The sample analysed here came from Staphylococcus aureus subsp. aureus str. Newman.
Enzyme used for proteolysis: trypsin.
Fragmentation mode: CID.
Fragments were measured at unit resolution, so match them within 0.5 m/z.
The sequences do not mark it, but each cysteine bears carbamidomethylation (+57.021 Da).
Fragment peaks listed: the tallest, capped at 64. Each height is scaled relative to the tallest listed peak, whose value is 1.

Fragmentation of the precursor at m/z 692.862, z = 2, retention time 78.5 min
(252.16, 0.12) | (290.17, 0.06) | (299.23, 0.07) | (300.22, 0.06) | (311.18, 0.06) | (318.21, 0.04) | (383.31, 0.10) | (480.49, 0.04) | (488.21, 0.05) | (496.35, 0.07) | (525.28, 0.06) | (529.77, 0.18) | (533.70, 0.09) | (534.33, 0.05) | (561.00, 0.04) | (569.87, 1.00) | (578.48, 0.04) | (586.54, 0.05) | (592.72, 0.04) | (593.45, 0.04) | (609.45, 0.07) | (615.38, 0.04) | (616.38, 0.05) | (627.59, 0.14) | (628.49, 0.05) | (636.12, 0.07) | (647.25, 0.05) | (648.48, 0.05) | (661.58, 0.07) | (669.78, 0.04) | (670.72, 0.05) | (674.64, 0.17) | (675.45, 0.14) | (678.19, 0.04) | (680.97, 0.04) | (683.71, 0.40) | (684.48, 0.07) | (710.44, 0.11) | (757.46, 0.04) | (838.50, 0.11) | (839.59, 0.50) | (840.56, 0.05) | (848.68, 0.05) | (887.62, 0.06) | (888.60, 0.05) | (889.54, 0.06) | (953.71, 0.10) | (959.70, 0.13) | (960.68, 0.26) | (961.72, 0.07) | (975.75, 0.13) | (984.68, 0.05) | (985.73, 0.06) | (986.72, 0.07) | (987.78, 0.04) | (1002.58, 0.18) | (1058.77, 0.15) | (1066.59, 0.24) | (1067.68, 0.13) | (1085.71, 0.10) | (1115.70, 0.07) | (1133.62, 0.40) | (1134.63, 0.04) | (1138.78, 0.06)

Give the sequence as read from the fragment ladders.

Precursor m/z 692.862 at 2+ works out to 1383.709 Da neutral mass.

Here is the y series, read from the C-terminus and starting from water plus a proton (19.018):
y? 252.16: +233.14 = an unassigned stretch
y? 383.31: +131.15 = M
y? 496.35: +113.04 = L/I
y? 609.45: +113.10 = L/I
y? 710.44: +100.99 = T
y? 839.59: +129.15 = E
y? 975.75: +136.16 = an unassigned stretch
y? 1138.78: +163.03 = Y
What remains between the final y ion and the whole peptide (MH+)? 245.94 = possibly D + M, or F + V, or M(+15.99) + V

Beginning at a proton (1.007), read the b ions from the N-terminus:
b? 889.54: +888.53 = an unassigned stretch
b? 1002.58: +113.04 = L/I
b? 1133.62: +131.04 = M
Last b ion to whole peptide (MH+, less water): 233.09 = an unassigned stretch

The steps fix [245.94 Da]Y[136.16 Da]ETLLM[233.14 Da], where a mass stands for residues that they leave open. L is written for L/I.

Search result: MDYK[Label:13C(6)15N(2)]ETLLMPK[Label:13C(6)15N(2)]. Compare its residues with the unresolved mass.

245.94 = MD (calculated 246.067)
136.16 = K[Label:13C(6)15N(2)] (calculated 136.109)
233.14 = PK[Label:13C(6)15N(2)] (calculated 233.162)
Peptide mass: 1383.711 Da (calculated).

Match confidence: confident, 99%
Fragment matches:
569.87  y9^2
839.59  y7
683.71  prec-18^2
1133.62  b9
1002.58  b8
627.59  y10^2
975.75  y8
252.16  y2
710.44  y6
383.31  y3
1115.70  b9-18
496.35  y4
609.45  y5
889.54  b7
1138.78  y9
840.56  y7 iso1
984.68  b8-18
1134.63  b9 iso1